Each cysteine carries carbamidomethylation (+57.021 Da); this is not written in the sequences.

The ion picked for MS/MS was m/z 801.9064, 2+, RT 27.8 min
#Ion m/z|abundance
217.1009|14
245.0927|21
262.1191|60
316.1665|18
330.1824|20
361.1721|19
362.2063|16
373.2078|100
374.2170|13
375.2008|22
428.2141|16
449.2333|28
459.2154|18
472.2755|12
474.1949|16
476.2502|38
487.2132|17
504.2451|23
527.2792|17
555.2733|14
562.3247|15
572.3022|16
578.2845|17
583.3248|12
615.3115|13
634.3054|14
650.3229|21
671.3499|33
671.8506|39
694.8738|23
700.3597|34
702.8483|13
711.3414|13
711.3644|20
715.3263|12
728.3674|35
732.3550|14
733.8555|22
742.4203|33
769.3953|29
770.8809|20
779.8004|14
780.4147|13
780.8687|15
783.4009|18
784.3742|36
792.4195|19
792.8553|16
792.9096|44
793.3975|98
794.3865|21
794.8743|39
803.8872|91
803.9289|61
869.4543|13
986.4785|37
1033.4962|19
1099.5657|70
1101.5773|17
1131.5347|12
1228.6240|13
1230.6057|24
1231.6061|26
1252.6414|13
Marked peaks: 373.2078: y3, 472.2755: y4, 742.4203: y6, 986.4785: y8, 1099.5657: y9, 1228.6240: y10, 671.3499: y11++, 728.3674: y12++, 262.1191: b2, 375.2008: b3, 504.2451: b4, 732.3550: b6, 1131.5347: b9, 1230.6057: b10, 245.0927: b2-NH3, 487.2132: b4-NH3, 715.3263: b6-NH3, 476.2502: a4, 792.9096: prec-H2O++, 793.3975: prec-NH3++, 671.8506: y11++ 13C, 1231.6061: b10 13C
Possible identities:
#1 FNIELDENRVPEK (99%)
PTMs: none | Calculated monoisotopic mass: 1601.8049 Da | Precursor mass error: -4.2 ppm | Backbone bonds with an ion: 9 of 12 | Protein: Gliding motility-associated protein GldC (BB050_00818, A0A1G5KC73) | Protein positions: 10-22 | Stretches of unproven order: N8-R9, P11-K13

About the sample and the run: Species: Flavobacterium sp. F52. Experimental condition: material: whole cells; medium: minimal A medium with glucose. Proteins were cut into peptides with trypsin. Instrument for these spectra: Orbitrap Fusion.